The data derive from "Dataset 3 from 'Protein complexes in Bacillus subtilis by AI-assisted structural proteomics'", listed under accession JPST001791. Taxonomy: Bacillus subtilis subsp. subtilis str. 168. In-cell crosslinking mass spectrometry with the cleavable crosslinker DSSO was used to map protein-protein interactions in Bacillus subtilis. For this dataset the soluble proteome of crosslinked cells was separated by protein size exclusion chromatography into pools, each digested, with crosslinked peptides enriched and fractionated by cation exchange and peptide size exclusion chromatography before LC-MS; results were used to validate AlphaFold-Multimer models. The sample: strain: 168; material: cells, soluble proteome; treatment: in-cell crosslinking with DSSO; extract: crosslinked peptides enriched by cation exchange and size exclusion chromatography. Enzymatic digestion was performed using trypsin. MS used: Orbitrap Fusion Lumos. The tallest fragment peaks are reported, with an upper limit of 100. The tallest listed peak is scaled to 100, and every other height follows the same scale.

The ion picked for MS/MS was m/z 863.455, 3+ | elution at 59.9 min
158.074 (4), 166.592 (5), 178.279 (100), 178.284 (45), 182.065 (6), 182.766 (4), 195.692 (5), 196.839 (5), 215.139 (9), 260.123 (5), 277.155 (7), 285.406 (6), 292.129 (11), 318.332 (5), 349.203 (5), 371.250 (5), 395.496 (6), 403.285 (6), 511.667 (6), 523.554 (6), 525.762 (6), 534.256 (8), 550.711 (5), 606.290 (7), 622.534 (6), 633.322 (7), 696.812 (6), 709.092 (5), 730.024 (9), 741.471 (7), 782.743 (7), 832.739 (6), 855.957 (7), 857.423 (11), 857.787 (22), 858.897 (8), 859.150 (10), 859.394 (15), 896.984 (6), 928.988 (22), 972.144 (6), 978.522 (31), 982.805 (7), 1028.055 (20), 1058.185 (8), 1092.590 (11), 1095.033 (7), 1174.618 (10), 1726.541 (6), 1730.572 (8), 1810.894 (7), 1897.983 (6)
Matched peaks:
606.290 → y6
928.988 → y18(2+)
978.522 → y19(2+) +V
1028.055 → y20(2+) +V
782.743 → y22(3+) +YQ
534.256 → b4
633.322 → b5 +V
896.984 → y18-CH4SO(2+)
215.139 → a2
857.787 → parent-NH3(3+)
Best candidate: EIYQVVFDAQALGVAHIKPGM[Oxidation]TGK
Estimated probability: 60%